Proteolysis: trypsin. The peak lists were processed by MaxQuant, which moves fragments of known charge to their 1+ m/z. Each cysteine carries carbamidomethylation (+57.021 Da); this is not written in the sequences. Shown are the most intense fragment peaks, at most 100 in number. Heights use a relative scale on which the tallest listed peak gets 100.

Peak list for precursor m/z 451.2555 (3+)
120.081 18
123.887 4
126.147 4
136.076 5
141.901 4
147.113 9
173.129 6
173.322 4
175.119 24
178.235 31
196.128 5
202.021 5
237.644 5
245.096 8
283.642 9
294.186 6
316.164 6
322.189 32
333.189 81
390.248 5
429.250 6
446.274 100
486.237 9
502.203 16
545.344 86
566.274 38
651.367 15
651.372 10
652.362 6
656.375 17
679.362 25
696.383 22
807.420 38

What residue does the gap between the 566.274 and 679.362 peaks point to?
The gap amounts to 113.088; the matching residue is leucine or isoleucine (L/I) at residue mass 113.084.

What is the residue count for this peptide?
Peptide length = 12 residues.

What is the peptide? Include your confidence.
LAHPM[Oxidation]LQVLSAR
Certainty: 99%

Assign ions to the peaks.
175.119 is y1; 245.096 is PM[Oxidation] internal; 283.642 is b5^2+; 316.164 is y3-17; 322.189 is b3; 333.189 is y3; 429.250 is y4-17; 446.274 is y4; 486.237 is PM[Oxidation]LQ internal; 545.344 is y5; 566.274 is b5; 651.367 is a6; 656.375 is y6-17; 679.362 is b6; 807.420 is b7